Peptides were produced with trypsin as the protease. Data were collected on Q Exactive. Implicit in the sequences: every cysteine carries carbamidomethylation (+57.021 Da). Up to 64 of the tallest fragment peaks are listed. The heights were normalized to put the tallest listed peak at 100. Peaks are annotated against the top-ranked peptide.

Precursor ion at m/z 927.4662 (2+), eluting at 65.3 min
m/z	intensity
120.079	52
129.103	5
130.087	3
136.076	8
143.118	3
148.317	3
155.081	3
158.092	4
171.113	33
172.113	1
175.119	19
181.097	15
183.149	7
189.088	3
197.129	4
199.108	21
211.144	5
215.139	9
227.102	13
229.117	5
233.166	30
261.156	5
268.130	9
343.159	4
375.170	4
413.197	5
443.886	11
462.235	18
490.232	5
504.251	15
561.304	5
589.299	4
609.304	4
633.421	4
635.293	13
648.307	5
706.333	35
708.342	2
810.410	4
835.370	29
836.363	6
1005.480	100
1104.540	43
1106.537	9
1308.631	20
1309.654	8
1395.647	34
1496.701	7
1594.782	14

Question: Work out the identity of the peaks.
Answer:
* 175.119 = y1+ +R
* 504.251 = y5+
* 635.293 = y6+ +M
* 706.333 = y7+ +A
* 835.370 = y8+ +E
* 1005.480 = y10+ +GL
* 1104.540 = y11+ +V
* 1308.631 = y13+ +GF
* 1395.647 = y14+ +S
* 1496.701 = y15+ +T
* 261.156 = b2+ +IF
* 158.092 = y1-NH3+
* 233.166 = a2+
* 143.118 = int. GL-CO
* 171.113 = int. GL
* 181.097 = int. PT-H2O
* 189.088 = int. TS
* 199.108 = int. PT
* 343.159 = int. PTSG
* 589.299 = int. PTSGFV
* 120.079 = imm F

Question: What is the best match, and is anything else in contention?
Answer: IFPTSGFVGLEAMGNTGR 99%

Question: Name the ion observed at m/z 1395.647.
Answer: You are looking at y14+ at m/z 1395.647, which corresponds to the last 14 residues (SGFVGLEAMGNTGR), charge 1+.

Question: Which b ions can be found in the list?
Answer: b2.

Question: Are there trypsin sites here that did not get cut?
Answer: There are none.

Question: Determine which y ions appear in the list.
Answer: y1, y5, y6, y7, y8, y10, y11, y13, y14 and y15.